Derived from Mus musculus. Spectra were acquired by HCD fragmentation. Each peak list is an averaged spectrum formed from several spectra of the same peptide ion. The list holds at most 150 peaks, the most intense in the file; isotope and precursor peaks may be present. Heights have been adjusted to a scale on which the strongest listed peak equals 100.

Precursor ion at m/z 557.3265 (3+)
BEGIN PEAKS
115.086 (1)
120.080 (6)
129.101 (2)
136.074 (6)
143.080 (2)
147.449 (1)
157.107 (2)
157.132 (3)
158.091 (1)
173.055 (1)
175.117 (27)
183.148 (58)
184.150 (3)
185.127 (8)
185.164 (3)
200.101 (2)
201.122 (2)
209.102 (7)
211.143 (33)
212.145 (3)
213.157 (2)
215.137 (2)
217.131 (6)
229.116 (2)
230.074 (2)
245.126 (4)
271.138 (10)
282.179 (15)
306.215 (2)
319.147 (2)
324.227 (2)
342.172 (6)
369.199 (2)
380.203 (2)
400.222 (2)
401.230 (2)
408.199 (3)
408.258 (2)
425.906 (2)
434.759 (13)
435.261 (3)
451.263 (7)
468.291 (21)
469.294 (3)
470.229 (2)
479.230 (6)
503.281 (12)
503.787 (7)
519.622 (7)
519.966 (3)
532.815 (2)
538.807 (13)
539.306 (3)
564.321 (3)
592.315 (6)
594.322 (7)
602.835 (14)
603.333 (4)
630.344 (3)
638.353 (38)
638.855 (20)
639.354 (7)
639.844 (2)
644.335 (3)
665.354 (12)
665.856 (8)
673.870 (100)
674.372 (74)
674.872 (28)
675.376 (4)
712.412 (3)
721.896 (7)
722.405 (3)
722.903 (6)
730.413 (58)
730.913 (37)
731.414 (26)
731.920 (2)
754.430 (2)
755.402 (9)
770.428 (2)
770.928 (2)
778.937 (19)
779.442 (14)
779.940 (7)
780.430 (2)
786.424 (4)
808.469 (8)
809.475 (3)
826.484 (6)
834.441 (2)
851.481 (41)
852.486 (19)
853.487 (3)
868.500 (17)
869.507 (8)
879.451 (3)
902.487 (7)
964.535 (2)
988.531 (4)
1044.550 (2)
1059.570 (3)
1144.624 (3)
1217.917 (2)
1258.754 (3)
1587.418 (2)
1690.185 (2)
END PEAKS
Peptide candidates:
1. LPLAAQAHPFRPPVR (confidence 0.99)
Molecular formula: C78H124N24O17
Calculated mass: 1668.9576 Da
Intensity explained: 87%
Cleavages seen: 10 of 14
Protein: Inter alpha-trypsin inhibitor, heavy chain 4 (Itih4, A6X935)
Taxon: Mus musculus
Order taken from the database: P9-R11, P12-V14
Marked peaks: 115.086 internal-AA-CO | 120.080 Imm-F | 143.080 internal-AA | 157.107 y1-H2O | 157.132 internal-LA-CO | 158.091 y1-NH3 | 175.117 y1 | 183.148 a2 | 184.150 a2 iso1 | 185.127 internal-LA | 200.101 internal-AQ | 209.102 internal-AH | 211.143 b2 | 212.145 b2 iso1 | 217.131 internal-PF-CO | 245.126 internal-PF | 271.138 internal-AAQ | 282.179 internal-PLA | 306.215 b3-H2O | 324.227 b3 | 342.172 internal-AAQA | 401.230 internal-PFR | 408.199 internal-AQAH | 434.759 y7^2+ | 435.261 y7^2+ iso1 | 451.263 y4-NH3 | 468.291 y4 | 469.294 y4 iso1 | 503.281 y8^2+ | 503.787 y8^2+ iso1 | 519.622 y14^3+ | 538.807 y9^2+ | 539.306 y9^2+ iso1 | 594.322 y10-NH3^2+ | 602.835 y10^2+ | 603.333 y10^2+ iso1 | 638.353 y11^2+ | 638.855 y11^2+ iso1 | 639.354 y11^2+ iso2 | 665.354 y12-NH3^2+ | 665.856 y12-NH3^2+ iso1 | 673.870 y12^2+ | 674.372 y12^2+ iso1 | 674.872 y12^2+ iso2 | 675.376 y12^2+ iso3 | 721.896 y13-NH3^2+ | 722.405 y13-NH3^2+ iso1 | 730.413 y13^2+ | 730.913 y13^2+ iso1 | 731.414 y13^2+ iso2 | 731.920 y13^2+ iso3 | 754.430 y6-NH3 | 770.428 y14-NH3^2+ | 770.928 y14-NH3^2+ iso1 | 778.937 y14^2+ | 779.442 y14^2+ iso1 | 779.940 y14^2+ iso2 | 780.430 y14^2+ iso3 | 851.481 y7-NH3 | 852.486 y7-NH3 iso1 | 853.487 y7-NH3 iso2 | 868.500 y7 | 869.507 y7 iso1 | 988.531 y8-NH3 | 1059.570 y9-NH3